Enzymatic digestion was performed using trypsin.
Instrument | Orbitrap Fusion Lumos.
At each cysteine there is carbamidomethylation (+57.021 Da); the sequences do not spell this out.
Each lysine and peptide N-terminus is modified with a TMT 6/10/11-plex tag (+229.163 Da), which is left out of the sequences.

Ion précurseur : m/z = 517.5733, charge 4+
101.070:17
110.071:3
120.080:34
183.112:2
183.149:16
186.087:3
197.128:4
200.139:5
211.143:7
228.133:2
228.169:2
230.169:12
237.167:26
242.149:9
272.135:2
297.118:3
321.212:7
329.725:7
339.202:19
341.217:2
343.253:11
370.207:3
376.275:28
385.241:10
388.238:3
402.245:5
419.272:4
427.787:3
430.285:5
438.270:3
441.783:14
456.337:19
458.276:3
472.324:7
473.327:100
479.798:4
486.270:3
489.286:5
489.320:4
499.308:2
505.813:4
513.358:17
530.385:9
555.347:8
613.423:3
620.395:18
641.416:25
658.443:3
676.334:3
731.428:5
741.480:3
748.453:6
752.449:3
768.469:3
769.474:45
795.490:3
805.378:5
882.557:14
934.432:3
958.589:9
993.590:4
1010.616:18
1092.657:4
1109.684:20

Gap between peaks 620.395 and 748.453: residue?
The gap amounts to 128.058; the matching residue is glutamine (Q) at residue mass 128.059.

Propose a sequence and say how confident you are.
1. LLGQQIQVPIQFPK, probability 0.99

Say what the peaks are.
- y1 +K, 376.275
- y2 +P, 473.327
- y2(2+), 237.167
- y3 +F, 620.395
- y4 +Q, 748.453
- y6 +PI, 958.589
- y6(2+), 479.798
- b1 +L, 343.253
- b2 +L, 456.337
- b3 +G, 513.358
- b4 +Q, 641.416
- b5 +Q, 769.474
- b6 +I, 882.557
- b7 +Q, 1010.616
- b8 +V, 1109.684
- y4-NH3, 731.428
- b5-NH3, 752.449
- b7-NH3, 993.590
- b8-NH3, 1092.657
- a4, 613.423
- a5, 741.480
- internal PI-CO, 183.149
- internal GQ, 186.087
- internal VP, 197.128
- internal QV-CO, 200.139
- internal PI, 211.143
- internal QV, 228.133
- internal QI, 242.149
- internal PIQ, 339.202
- internal IQV, 341.217
- internal QQI, 370.207
- internal IQVP, 438.270
- internal PIQF, 486.270
- Imm-Q, 101.070
- Imm-F, 120.080
- cleaved tag, 230.169

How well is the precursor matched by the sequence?
-0.8 ppm, based on a calculated m/z of 517.5737.

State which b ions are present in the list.
b1, b2, b3, b4, b5, b6, b7 and b8.